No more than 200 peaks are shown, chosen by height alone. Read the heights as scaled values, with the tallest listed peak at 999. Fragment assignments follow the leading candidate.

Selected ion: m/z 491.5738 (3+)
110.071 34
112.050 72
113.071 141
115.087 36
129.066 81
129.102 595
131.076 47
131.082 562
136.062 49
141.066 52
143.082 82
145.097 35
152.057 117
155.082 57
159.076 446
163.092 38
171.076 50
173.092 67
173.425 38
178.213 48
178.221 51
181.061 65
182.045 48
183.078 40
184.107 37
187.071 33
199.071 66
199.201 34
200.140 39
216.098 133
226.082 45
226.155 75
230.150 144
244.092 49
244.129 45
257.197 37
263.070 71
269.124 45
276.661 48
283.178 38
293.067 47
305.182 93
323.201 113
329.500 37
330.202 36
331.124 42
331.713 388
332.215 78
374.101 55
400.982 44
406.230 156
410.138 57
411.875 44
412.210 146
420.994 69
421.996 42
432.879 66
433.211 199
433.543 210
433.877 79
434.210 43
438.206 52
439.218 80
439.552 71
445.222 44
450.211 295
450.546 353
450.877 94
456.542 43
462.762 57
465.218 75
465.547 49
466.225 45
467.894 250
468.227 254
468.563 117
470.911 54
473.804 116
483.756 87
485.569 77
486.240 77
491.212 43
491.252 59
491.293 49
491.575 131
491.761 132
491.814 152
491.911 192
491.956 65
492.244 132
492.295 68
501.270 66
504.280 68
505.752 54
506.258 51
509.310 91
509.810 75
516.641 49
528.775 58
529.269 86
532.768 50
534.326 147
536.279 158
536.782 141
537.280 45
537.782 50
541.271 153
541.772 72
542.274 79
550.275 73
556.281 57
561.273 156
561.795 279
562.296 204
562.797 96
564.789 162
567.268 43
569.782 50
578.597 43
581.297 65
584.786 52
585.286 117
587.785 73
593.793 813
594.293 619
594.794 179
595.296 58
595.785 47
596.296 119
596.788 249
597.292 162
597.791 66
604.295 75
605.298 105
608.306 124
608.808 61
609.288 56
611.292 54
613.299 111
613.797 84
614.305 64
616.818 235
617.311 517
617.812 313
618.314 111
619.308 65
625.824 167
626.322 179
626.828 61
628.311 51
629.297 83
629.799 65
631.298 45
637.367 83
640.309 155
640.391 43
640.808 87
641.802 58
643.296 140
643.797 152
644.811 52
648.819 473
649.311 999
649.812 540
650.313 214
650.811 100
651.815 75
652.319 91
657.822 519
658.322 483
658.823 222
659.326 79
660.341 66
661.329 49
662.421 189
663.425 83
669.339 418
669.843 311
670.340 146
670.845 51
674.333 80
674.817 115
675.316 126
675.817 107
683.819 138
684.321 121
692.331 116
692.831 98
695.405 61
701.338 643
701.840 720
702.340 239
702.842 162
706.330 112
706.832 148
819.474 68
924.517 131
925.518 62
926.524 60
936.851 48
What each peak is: 305.182 y3 +KAS, 406.230 y4 +T, 534.326 y5 +K, 662.421 y6 +K, 331.713 y6++, 924.517 y8 +FD, 462.762 y8++, 536.279 y9++ +M[Oxidation], 593.793 y10++ +D, 657.822 y11++ +Q, 701.338 y12++ +S, 467.894 y12+++, 159.076 b2 +AS, 648.819 b11++, 323.201 y6-NH3++, 504.280 y9-CH4SO++, 561.795 y10-CH4SO++, 584.786 y10-H2O++, 585.286 y10-NH3++, 625.824 y11-CH4SO++, 649.311 y11-NH3++, 669.339 y12-CH4SO++, 692.331 y12-H2O++, 141.066 b2-H2O, 269.124 b3-H2O, 640.309 b11-NH3++, 131.082 a2, 485.569 precursor-H2O+++, 491.575 precursor+++, 331.124 internal-SQD, 410.138 internal-DM[Oxidation]F, 332.215 y6++ 13C, 468.227 y12+++ 13C, 468.563 y12+++ 13C2, 491.911 precursor+++ 13C, 492.244 precursor+++ 13C2, 536.782 y9++ 13C, 537.280 y9++ 13C2, 537.782 y9++ 13C3, 562.296 y10-CH4SO++ 13C, 562.797 y10-CH4SO++ 13C2, 594.293 y10++ 13C, 594.794 y10++ 13C2, 595.296 y10++ 13C3, 626.322 y11-CH4SO++ 13C, 626.828 y11-CH4SO++ 13C2, 640.808 b11-NH3++ 13C, 649.812 y11-NH3++ 13C, 650.313 y11-NH3++ 13C2, 650.811 y11-NH3++ 13C3, 658.322 y11++ 13C, 658.823 y11++ 13C2, 659.326 y11++ 13C3, 663.425 y6 13C, 669.843 y12-CH4SO++ 13C, 670.340 y12-CH4SO++ 13C2, 670.845 y12-CH4SO++ 13C3, 692.831 y12-H2O++ 13C, 701.840 y12++ 13C, 702.340 y12++ 13C2, 702.842 y12++ 13C3, 925.518 y8 13C, 926.524 y8 13C2
Peptide candidates: {"ASQDM[Oxidation]FDKKTKAS": 0.99}
Modifications: oxidation on M5
Calculated mass: 1471.6977 Da
Precursor error: +1.3 ppm
Intensity explained: 53%
Backbone bonds with an ion: 10 of 12
Taxon: Homo sapiens
Observed mass: 1471.700 Da
Order taken from the database: F6-D7, A12-S13

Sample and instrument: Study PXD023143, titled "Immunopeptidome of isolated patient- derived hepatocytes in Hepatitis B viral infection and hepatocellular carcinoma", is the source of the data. The sample originates from Homo sapiens. The sample: extract: HLA-I bound peptides (immunoprecipitation). The peptides were analyzed without enzymatic digestion. Setup: Orbitrap Fusion Lumos, HCD.